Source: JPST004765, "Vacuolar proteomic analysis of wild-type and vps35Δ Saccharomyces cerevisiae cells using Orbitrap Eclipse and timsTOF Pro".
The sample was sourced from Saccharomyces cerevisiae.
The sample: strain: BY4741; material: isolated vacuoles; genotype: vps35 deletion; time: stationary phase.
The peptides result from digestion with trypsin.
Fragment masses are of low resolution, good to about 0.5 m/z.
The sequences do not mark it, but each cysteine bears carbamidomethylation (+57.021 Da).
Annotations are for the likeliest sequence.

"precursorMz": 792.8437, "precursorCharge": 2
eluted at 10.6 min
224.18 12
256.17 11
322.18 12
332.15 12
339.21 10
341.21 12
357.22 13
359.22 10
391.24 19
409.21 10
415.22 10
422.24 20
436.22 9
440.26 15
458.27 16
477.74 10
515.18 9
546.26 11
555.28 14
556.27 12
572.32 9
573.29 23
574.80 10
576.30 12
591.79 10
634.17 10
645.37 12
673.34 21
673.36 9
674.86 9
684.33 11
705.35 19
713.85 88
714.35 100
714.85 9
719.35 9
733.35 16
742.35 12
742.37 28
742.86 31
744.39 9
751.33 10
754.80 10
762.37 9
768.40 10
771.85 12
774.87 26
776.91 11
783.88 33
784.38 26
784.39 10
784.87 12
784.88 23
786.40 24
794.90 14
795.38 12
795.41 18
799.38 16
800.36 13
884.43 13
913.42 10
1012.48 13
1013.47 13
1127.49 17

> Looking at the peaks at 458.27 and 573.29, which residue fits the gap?
Observed 115.02, residue mass 115.03, matched to aspartate (D).

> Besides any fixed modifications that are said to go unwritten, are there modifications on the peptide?
No modification to report.

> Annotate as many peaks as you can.
684.33	y5
799.38	y6 +D
913.42	y7 +N
1012.48	y8 +V
1127.49	y9 +D
713.85	y12 2+ +PTT
742.37	y13 2+ +G
256.17	b3 +TGP
357.22	b4 +T
458.27	b5 +T
573.29	b6 +D
786.40	b8 +VN
339.21	b4-H2O
440.26	b5-H2O
555.28	b6-H2O
768.40	b8-H2O
884.43	b9-NH3
783.88	precursor-H2O 2+

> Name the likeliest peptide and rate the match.
#1 TGPTTDVNDNYEMK (secure)

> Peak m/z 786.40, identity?
The ion b8 gives the peak at m/z 786.40; it corresponds to the first 8 residues (TGPTTDVN), charge 1+.

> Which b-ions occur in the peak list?
b3, b4, b5, b6 and b8.